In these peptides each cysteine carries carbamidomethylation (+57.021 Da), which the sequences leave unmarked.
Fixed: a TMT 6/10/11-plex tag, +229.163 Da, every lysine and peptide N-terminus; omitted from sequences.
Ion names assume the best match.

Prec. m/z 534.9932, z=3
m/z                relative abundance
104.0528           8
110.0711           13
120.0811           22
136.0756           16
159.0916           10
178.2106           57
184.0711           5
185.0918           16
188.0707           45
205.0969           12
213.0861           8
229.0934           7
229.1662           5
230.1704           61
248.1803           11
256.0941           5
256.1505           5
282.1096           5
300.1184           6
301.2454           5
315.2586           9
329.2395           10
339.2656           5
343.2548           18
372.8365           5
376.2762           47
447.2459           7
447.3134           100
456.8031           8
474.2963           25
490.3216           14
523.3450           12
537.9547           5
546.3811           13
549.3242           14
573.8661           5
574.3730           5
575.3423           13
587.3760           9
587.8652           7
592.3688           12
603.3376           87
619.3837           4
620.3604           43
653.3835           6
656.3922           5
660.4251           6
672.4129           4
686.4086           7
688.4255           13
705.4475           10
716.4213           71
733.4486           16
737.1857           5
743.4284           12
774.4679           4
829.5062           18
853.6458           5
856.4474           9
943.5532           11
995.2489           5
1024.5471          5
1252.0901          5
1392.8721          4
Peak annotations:
m/z 376.2762: y1+ +K
m/z 447.3134: y2+ +A
m/z 546.3811: y3+ +V
m/z 660.4251: y4+ +N
m/z 774.4679: y5+ +N
m/z 343.2548: b1+ +I
m/z 474.2963: b2+ +M
m/z 603.3376: b3+ +E
m/z 716.4213: b4+ +L
m/z 829.5062: b5+ +I
m/z 943.5532: b6+ +N
m/z 315.2586: a1+
m/z 575.3423: a3+
m/z 688.4255: a4+
m/z 229.0934: internal NN
m/z 104.0528: imm(M)
m/z 230.1704: cleaved tag
Candidates:
* IMELINNVAK (99%)
Elemental formula: C66[13C]8H129N15[15N]2O19S
Calculated monoisotopic mass: 1601.9580 Da
Mass error: -0.2 ppm
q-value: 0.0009
From protein: ATP synthase F(1) complex catalytic subunit beta, mitochondrial (Atp5f1b, P56480)
Organism: Mus musculus
Neutral mass: 1601.958 Da
Residues the ladder does not order: none

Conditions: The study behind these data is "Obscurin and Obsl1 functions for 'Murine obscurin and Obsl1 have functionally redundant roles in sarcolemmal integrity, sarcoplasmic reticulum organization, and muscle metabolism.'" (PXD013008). Species: Mus musculus. Peptides were produced with trypsin as the protease. Instrument and fragmentation method: LTQ Orbitrap Elite, HCD.